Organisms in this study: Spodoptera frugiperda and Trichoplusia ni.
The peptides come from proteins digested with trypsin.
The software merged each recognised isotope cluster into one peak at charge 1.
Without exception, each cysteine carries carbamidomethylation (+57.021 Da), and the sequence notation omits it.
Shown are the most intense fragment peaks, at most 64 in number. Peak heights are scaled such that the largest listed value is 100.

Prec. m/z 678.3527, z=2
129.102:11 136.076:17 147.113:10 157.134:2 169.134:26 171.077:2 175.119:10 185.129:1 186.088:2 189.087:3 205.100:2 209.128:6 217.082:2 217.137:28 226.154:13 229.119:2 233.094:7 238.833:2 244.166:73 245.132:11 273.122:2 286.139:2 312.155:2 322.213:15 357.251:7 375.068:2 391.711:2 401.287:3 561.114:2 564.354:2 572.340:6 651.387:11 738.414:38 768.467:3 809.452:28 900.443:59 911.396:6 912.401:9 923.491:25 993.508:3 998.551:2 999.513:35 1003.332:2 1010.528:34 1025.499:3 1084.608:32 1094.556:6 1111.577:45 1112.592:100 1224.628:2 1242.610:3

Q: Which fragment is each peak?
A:
175.12 y1
401.29 y3
564.35 y4
651.39 y5
738.41 y6
809.45 y7
923.49 y8
1010.53 y9
1111.58 y10
1242.61 y11
245.13 b2
993.51 y9-NH3
1094.56 y10-NH3
217.14 a2
273.12 int. SNA
136.08 Imm-Y

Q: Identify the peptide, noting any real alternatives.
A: LMTSNASSYIIR, probability 99%

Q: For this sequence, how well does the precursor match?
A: Calculated m/z 678.3530 implies an error of -0.5 ppm.

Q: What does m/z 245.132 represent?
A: The peak at m/z 245.132 comes from b2, that is, the first 2 residues (LM), charge 1+.

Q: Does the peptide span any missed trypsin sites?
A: Count: 0.

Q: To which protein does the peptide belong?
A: tRNA-uridine aminocarboxypropyltransferase (LOC113503481, A0A7E5WKG6, Trichoplusia ni), residues 154 to 165.